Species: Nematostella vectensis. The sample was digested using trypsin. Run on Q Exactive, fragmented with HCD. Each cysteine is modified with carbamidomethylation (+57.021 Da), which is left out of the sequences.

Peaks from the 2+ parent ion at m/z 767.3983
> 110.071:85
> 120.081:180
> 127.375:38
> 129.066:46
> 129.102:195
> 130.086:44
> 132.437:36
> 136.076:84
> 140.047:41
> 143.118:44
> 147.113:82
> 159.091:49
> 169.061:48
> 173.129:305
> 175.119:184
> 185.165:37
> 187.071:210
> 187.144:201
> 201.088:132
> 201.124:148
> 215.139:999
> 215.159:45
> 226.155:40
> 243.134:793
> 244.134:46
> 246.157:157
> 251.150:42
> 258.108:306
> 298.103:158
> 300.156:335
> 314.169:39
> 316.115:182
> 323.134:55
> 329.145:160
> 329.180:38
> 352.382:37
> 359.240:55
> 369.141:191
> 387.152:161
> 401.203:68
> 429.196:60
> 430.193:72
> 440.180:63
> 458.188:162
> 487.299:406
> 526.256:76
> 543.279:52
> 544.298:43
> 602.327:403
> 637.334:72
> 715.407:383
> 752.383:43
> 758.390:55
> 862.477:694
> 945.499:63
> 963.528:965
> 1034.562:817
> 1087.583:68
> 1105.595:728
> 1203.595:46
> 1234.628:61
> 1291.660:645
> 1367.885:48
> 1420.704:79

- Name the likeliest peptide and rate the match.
  IEGEAATFLDQIAR [0.99]

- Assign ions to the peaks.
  {"120.081": "Imm-F", "169.061": "EG-H2O internal", "175.119": "y1", "187.071": "EG internal", "201.088": "EA internal", "215.139": "a2", "243.134": "b2", "246.157": "y2", "258.108": "GEA internal", "298.103": "EGE-H2O internal", "300.156": "b3", "316.115": "EGE internal", "329.145": "GEAA internal", "359.240": "y3", "387.152": "EGEA internal", "401.203": "a4", "429.196": "b4", "487.299": "y4", "544.298": "y10-H2O^2", "602.327": "y5", "637.334": "y12-H2O^2", "715.407": "y6", "758.390": "prec-H2O^2", "862.477": "y7", "963.528": "y8", "1034.562": "y9", "1087.583": "y10-H2O", "1105.595": "y10", "1234.628": "y11", "1291.660": "y12", "1420.704": "y13"}